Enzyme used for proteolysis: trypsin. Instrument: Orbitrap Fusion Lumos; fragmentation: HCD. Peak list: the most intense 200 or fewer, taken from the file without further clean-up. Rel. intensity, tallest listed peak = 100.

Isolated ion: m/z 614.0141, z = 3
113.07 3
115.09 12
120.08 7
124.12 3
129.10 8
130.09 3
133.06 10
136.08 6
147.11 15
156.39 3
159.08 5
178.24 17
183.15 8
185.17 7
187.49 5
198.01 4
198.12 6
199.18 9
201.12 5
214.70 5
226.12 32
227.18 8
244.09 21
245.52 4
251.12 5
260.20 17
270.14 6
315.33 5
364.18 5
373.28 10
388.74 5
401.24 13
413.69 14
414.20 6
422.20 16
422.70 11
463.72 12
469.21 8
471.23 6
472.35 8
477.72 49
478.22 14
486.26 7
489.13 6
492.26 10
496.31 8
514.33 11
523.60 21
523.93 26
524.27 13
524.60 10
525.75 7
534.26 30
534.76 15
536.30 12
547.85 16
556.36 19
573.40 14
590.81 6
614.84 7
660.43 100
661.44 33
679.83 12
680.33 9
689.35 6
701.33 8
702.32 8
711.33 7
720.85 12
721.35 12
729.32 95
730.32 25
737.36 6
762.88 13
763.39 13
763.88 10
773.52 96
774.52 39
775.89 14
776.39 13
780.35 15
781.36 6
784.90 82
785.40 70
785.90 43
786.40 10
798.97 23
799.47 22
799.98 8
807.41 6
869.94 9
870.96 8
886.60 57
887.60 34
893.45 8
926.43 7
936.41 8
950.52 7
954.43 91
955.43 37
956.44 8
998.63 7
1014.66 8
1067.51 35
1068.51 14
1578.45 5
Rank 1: DQAREEPQLLSTVILK
Conf.: high
PTMs: none
Elemental formula: C80H138N22O27
Theoretical neutral mass: 1839.0102 Da
Precursor mass error: +5.6 ppm
Explained intensity: 61%
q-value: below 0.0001
Observed mass: 1839.020 Da
Residues whose order the peaks leave open: D1-Q2, A3-R4
Fragment ions: 660.43 = y6, 773.52 = y7, 729.32 = b6, 954.43 = b8, 886.60 = y8, 477.72 = b8^2, 774.52 = y7 13C, 955.43 = b8 13C, 1067.51 = b9, 887.60 = y8 13C, 661.44 = y6 13C, 226.12 = internal-PQ, 534.26 = b9^2, 730.32 = b6 13C, 798.97 = y14^2, 799.47 = y14^2 13C, 244.09 = b2, 556.36 = y10^2, 260.20 = y2, 547.85 = y10-NH3^2, 147.11 = y1, 534.76 = b9^2 13C, 1068.51 = b9 13C, 478.22 = b8^2 13C, 413.69 = b7^2, 573.40 = y5, 401.24 = internal-LSTV, 373.28 = y3, 199.18 = internal-LL-CO, 799.98 = y14^2 13C2, 469.21 = b8-NH3^2, 472.35 = y4, 1014.66 = y9, 129.10 = y1-H2O, 701.33 = a6, 936.41 = b8-H2O, 227.18 = internal-LL, 926.43 = a8, 525.75 = b9-NH3^2, 471.23 = b4, 414.20 = b7^2 13C, 198.12 = internal-PQ-CO, 590.81 = b10^2, 201.12 = internal-LS, 130.09 = y1-NH3